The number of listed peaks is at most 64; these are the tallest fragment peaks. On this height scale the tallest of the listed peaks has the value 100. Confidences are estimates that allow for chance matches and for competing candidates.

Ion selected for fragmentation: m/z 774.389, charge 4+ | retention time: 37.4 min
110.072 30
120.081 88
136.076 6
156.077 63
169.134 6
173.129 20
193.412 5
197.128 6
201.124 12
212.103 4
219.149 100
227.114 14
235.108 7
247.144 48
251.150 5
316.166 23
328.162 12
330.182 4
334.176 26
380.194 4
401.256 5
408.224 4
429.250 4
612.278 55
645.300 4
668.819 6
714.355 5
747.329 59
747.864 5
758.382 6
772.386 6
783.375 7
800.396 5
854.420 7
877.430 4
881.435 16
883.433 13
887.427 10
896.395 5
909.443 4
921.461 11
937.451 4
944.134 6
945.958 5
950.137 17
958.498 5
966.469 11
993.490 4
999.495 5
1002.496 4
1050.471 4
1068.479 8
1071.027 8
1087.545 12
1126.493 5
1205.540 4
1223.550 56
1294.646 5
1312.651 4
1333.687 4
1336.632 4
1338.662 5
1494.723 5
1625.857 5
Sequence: VFSLSGSYIHLEPVAGTLPC(cam)GHTETITAH
Est. probability: 99%
Modifications: carbamidomethylation on C20 | Molecular formula: C138H212N36O43S | Bonds covered: 18 of 28 | Source protein: Pregnancy zone protein (PZP, P20742) | Residues: 447-475 | Species: Homo sapiens | Precursor neutral mass: 3093.527 Da | Residues whose order the peaks leave open: V1-F2, G6-I9, P13-V14, A15-T17, T23-I26
Matched peaks: immonium H = 110.072 | immonium F = 120.081 | immonium Y = 136.076 | y1 = 156.077 | int. PV-CO = 169.134 | int. SL-CO = 173.129 | int. PV = 197.128 | int. SL = 201.124 | a2 = 219.149 | y2 = 227.114 | int. FS = 235.108 | b2 = 247.144 | int. IH = 251.150 | b3-H2O = 316.166 | y3 = 328.162 | b3 = 334.176 | int. HLE = 380.194 | b4-H2O = 429.250 | y11++ = 612.278 | y12++ = 668.819 | y20+++ = 714.355 | y7 = 772.386 | y15++ = 783.375 | y24+++ = 854.420 | y17++ = 881.435 | y25+++ = 883.433 | y8 = 909.443 | y18++ = 945.958 | y27+++ = 950.137 | y9 = 966.469 | y19-H2O++ = 993.490 | y19++ = 1002.496 | y20++ = 1071.027 | y10 = 1126.493 | y11-H2O = 1205.540 | y11 = 1223.550 | b12 = 1333.687 | y12 = 1336.632

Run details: This sample is of Homo sapiens origin. Fragmented by HCD.